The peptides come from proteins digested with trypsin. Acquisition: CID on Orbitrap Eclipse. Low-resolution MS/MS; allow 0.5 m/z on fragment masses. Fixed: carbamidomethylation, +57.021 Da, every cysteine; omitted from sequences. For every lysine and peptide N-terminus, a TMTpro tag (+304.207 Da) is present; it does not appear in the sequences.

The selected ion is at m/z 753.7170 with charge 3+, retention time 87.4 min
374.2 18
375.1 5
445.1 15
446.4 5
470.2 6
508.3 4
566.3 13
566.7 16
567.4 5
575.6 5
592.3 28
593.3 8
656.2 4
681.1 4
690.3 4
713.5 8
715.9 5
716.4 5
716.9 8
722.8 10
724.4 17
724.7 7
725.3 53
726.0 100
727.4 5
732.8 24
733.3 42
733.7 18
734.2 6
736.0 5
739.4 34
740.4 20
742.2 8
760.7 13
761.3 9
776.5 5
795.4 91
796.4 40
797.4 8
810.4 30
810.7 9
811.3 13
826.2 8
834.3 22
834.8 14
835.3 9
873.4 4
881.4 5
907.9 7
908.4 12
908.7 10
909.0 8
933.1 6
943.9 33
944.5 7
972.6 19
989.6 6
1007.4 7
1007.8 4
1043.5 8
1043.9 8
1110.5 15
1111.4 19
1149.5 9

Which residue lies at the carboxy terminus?
Arginine, symbol R.

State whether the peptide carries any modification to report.
No reportable modification.

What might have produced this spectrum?
* EFDVPGTVDNAAFFAGAAR	99%

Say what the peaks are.
374.2 [y4+], 375.1 [y4+ M+1], 445.1 [y5+], 592.3 [y6+], 593.3 [y6+ M+1], 716.4 [b11-H2O++], 725.3 [b11++], 733.3 [y15++], 739.4 [y7+], 740.4 [y7+ M+1], 760.7 [b12++], 795.4 [b4+], 796.4 [b4+ M+1], 810.4 [y8+], 834.3 [b13++], 881.4 [y9+], 908.4 [b14++], 943.9 [b15++], 1007.4 [b17++], 1043.5 [b18++], 1110.5 [y11+], 1149.5 [b8+]

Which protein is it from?
4-aminobutyraldehyde dehydrogenase (KY5_5822, A0A291QGB6), residues 109 to 127.